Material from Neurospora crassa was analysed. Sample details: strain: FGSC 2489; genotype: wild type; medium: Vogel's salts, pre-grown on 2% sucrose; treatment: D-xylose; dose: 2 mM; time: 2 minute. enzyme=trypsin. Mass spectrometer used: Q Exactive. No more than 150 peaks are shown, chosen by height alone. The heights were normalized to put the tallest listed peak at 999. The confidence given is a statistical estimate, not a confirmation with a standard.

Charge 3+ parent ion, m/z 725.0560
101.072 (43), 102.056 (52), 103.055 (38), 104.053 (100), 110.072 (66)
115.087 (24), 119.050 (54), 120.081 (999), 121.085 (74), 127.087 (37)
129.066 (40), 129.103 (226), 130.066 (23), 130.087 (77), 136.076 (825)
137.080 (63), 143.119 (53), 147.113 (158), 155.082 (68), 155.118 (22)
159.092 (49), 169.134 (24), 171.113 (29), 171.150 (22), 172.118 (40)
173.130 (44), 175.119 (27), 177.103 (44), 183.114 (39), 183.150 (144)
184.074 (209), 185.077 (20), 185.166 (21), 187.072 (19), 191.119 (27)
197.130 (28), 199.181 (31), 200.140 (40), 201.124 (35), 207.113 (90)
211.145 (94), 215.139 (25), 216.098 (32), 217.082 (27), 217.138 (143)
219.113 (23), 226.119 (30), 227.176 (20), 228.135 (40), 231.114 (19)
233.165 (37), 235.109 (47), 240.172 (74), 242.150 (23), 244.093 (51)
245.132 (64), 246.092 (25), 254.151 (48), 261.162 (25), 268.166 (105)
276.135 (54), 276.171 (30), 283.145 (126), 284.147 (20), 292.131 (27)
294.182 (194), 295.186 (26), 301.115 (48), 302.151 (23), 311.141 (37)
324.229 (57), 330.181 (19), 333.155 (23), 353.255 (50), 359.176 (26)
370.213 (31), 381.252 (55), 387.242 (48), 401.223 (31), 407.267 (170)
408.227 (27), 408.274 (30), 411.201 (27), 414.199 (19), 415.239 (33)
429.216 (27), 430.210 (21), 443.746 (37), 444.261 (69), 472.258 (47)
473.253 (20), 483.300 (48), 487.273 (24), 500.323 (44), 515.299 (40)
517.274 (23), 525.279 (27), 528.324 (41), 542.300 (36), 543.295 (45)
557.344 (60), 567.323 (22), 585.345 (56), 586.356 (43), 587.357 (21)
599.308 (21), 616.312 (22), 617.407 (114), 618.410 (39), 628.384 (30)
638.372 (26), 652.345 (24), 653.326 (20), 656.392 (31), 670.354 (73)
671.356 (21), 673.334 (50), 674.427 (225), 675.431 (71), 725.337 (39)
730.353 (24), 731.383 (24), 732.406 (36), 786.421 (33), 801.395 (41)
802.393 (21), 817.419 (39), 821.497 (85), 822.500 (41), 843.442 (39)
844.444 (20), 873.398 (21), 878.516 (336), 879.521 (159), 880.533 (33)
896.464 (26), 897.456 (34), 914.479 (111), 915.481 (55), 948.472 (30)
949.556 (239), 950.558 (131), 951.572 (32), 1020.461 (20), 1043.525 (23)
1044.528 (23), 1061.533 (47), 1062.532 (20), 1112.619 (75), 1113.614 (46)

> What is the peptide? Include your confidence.
MLKNEGIGAFYAGFGPILFK - high, 99%

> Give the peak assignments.
m/z 101.072: internal GA-28
m/z 102.056: immonium E
m/z 104.053: immonium M
m/z 120.081: immonium F
m/z 121.085: immonium F isotope
m/z 127.087: internal GP-28
m/z 129.066: internal GA
m/z 129.103: y1-18
m/z 130.087: y1-17
m/z 136.076: immonium Y
m/z 137.080: immonium Y isotope
m/z 143.119: internal GI-28
m/z 147.113: y1
m/z 155.082: internal GP
m/z 171.113: internal GI
m/z 183.150: internal PI-28
m/z 187.072: internal EG
m/z 191.119: internal AF-28
m/z 199.181: internal IL-28
m/z 207.113: internal YA-28
m/z 211.145: internal PI
m/z 216.098: internal NE-28
m/z 217.138: a2
m/z 219.113: internal AF
m/z 227.176: internal IL
m/z 228.135: internal GIG
m/z 233.165: internal LF-28
m/z 235.109: internal YA
m/z 242.150: internal IGA
m/z 244.093: internal NE
m/z 245.132: b2
m/z 261.162: internal LF
m/z 268.166: internal GPI
m/z 276.135: internal GAF
m/z 276.171: y2-18
m/z 283.145: internal FY-28
m/z 284.147: internal FY-28 isotope
m/z 292.131: internal YAG
m/z 294.182: y2
m/z 295.186: y2 isotope
m/z 301.115: internal NEG
m/z 302.151: internal FGP
m/z 311.141: internal FY
m/z 324.229: internal PIL
m/z 333.155: internal AGFG
m/z 381.252: internal GPIL
m/z 407.267: y3
m/z 408.274: y3 isotope
m/z 414.199: internal NEGI
m/z 487.273: b4
m/z 616.312: b5
m/z 617.407: y5
m/z 618.410: y5 isotope
m/z 673.334: b6
m/z 674.427: y6
m/z 675.431: y6 isotope
m/z 786.421: b7
m/z 821.497: y7
m/z 822.500: y7 isotope
m/z 843.442: b8
m/z 844.444: b8 isotope
m/z 878.516: y8
m/z 879.521: y8 isotope
m/z 896.464: b9-18
m/z 897.456: b9-17
m/z 914.479: b9
m/z 915.481: b9 isotope
m/z 949.556: y9
m/z 950.558: y9 isotope
m/z 1043.525: b10-18
m/z 1044.528: b10-17
m/z 1112.619: y10
m/z 1113.614: y10 isotope

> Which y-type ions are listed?
y1, y2, y3, y5, y6, y7, y8, y9 and y10.

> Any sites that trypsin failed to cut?
Count: 1. Location: after K3.

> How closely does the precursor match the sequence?
Since the calculated m/z is 725.0553, the error works out to +0.9 ppm.

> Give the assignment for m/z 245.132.
m/z 245.132 is assigned as b2, that is, the first 2 residues (ML), charge 1+.